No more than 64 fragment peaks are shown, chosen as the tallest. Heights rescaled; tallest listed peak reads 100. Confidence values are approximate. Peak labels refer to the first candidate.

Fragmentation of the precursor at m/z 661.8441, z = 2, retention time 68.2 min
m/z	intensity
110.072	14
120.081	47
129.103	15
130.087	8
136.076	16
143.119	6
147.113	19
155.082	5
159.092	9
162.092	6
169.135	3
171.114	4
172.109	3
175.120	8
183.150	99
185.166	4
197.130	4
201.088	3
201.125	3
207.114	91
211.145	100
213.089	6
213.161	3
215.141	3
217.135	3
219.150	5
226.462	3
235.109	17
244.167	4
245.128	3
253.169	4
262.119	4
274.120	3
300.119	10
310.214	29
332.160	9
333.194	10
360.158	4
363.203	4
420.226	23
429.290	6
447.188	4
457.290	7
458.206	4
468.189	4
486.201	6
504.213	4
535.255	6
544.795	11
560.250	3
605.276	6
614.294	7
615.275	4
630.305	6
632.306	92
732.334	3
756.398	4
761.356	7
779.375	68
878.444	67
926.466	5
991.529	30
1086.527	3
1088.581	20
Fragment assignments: 147.113: y1 +K, 333.194: y2 +W, 420.226: y3 +S, 535.255: y4 +D, 632.306: y5 +P, 779.375: y6 +F, 878.444: y7 +V, 991.529: y8 +L, 1088.581: y9 +P, 544.795: y9^2, 235.109: b2 +SF, 332.160: b3 +P, 129.103: y1-H2O, 130.087: y1-NH3, 614.294: y5-H2O, 615.275: y5-NH3, 207.114: a2, 183.150: int(PL-CO), 185.166: int(LV-CO), 211.145: int(PL), 213.089: int(PD), 213.161: int(LV), 217.135: int(FP-CO), 245.128: int(FP), 274.120: int(SW), 300.119: int(PDS), 310.214: int(PLV), 360.158: int(FPD), 447.188: int(FPDS), 486.201: int(PDSW), 120.081: imm. F, 159.092: imm. W
Leading candidate: SFPLVFPDSWK (confident, 99%)
Modifications: none; Chemical formula: C66H91N13O16; Calculated mass: 1321.6707 Da; Error: +2.2 ppm; Intensity explained: 84%; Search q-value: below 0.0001

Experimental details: Protein digestion was performed with trypsin. Dissociation method: HCD.